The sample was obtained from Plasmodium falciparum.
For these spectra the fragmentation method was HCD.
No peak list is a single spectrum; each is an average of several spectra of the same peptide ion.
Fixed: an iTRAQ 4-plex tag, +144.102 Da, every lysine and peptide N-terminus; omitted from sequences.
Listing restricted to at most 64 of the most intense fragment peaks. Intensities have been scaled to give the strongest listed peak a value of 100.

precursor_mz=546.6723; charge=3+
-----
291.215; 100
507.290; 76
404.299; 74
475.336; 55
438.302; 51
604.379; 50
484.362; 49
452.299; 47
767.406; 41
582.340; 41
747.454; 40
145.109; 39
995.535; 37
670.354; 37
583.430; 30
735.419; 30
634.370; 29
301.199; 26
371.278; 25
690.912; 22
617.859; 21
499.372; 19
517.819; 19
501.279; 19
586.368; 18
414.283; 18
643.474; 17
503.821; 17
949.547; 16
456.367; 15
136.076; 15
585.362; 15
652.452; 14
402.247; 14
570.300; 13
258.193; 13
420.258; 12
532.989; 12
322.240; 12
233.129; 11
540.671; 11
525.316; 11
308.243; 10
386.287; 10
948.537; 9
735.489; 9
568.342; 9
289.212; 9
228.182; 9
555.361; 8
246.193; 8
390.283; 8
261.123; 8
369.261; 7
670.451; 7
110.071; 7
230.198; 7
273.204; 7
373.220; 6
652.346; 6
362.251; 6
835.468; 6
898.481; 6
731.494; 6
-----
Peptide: ILKPYMEALK - confident
Calculated monoisotopic mass: 1636.9952 Da; Intensity explained: 52%
Fragment annotation:
291.215,y1
404.299,y2
475.336,y3
604.379,y4
452.299,b5++
582.340,b7++
145.109,intact tag
995.535,y7
735.419,y5
634.370,y8++
371.278,b2
690.912,y9++
617.859,b8++
517.819,b6++
586.368,y4-H2O
643.474,b3
136.076,imm Y
258.193,b1
322.240,b3++
233.129,int PY-CO
540.671,precursor-H2O+++
386.287,y2-H2O
261.123,int PY
230.198,a1
273.204,y1-H2O
362.251,b4-NH3++
898.481,y6